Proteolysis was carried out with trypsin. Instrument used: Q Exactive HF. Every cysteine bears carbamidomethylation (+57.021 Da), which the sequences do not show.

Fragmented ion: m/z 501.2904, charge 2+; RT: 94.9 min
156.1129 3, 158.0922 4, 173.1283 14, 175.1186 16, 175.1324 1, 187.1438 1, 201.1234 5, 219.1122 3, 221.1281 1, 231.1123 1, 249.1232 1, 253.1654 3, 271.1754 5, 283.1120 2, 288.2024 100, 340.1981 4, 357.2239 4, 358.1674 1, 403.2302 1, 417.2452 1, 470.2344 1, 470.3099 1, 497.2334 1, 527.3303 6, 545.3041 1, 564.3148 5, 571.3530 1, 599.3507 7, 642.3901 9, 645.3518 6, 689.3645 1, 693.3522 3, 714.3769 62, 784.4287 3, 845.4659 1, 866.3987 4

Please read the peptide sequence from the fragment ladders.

The neutral mass is 1000.566 Da for the 2+ precursor at m/z 501.2904.

y-ion series, C-terminus onward, starting at 19.018 (water plus a proton):
y1 175.1186: +156.1008 = R
y2 288.2024: +113.0838 = L/I
y3 403.2302: +115.0278 = D
y5 645.3518: +242.1216 = perhaps E + L/I, or K + N (order unknown)
The last y ion falls 356.22 short of MH+, which corresponds to a gap, not read here

From a start of one proton (1.007), the b ions read from the N-terminal end:
b2 201.1234: +200.1161 = perhaps L/I + S, or T + V (order unknown)
b3 357.2239: +156.1005 = R
b4 470.3099: +113.0860 = L/I
b5 599.3507: +129.0408 = E
b6 714.3769: +115.0262 = D
The last b ion falls 269.19 short of MH+ minus water, which corresponds to perhaps L/I + R (order unknown)

Combined: <200.1161>RLEDLR. These steps give only the mass of each gap. Read L as L or I.

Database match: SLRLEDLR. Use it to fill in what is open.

Gap 200.1161 -> SL (200.116)
Its calculated mass is 1000.567 Da, and the precursor gives 1000.566.

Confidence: 99%
Ions assigned:
| m/z | ion |
|---|---|
| 288.20 | y2+ |
| 714.38 | b6+ |
| 175.12 | y1+ |
| 173.13 | a2+ |
| 599.35 | b5+ |
| 645.35 | y5+ |
| 271.18 | y2-NH3+ |
| 201.12 | b2+ |
| 357.22 | b3+ |
| 340.20 | b3-NH3+ |
| 158.09 | y1-NH3+ |
| 784.43 | y6-NH3+ |
| 403.23 | y3+ |
| 571.35 | a5+ |
| 470.31 | b4+ |